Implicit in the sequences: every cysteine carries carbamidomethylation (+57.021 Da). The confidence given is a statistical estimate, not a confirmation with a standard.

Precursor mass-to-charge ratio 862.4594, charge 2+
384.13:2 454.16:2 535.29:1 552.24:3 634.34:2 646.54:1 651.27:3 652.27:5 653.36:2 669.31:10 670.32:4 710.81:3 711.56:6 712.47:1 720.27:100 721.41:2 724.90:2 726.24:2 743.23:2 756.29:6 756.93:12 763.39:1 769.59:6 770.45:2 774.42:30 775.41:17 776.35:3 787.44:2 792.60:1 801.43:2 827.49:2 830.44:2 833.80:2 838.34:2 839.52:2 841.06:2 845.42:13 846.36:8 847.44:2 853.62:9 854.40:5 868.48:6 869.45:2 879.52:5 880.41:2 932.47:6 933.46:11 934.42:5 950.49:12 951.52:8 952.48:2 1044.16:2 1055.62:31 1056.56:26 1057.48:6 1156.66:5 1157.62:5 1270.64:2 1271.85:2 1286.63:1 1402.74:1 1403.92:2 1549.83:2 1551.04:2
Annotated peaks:
mz,ion
774.42,y6+
845.42,y7+ +A
1055.62,y9+ +PL
1156.66,y10+ +T
720.27,y13++ +PAN
769.59,y14++ +V
669.31,b7+
879.52,b9+ +PL
950.49,b10+ +A
1402.74,b14+
1549.83,b15+ +F
651.27,b7-H2O+
652.27,b7-NH3+
932.47,b10-H2O+
933.46,b10-NH3+
1157.62,b12-H2O+
853.62,prec-H2O++
653.36,b7-NH3+ 13C
670.32,b7+ 13C
775.41,y6+ 13C
846.36,y7+ 13C
880.41,b9+ 13C
934.42,b10-NH3+ 13C
951.52,b10+ 13C
1056.56,y9+ 13C
Top hit: ADVPANTPLAPQQVFR, 99%
Modifications: none; Backbone bonds with an ion: 8 of 15; Protein: Probable deoxycholate-binding periplasmic protein YgiS (ygiS, Q46863); Taxon: Escherichia coli; Observed mass: 1722.904 Da

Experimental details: The biological material was derived from Escherichia coli. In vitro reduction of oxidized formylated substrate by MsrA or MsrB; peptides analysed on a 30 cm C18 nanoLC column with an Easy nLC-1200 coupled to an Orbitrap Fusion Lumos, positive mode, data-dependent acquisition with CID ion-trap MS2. Sample conditions: method: C18 nanoLC, Orbitrap Fusion Lumos, positive mode, DDA CID. Enzyme used for proteolysis: trypsin. MS2 fragmentation method: CID. The fragment scans are low resolution (about ±0.5 m/z).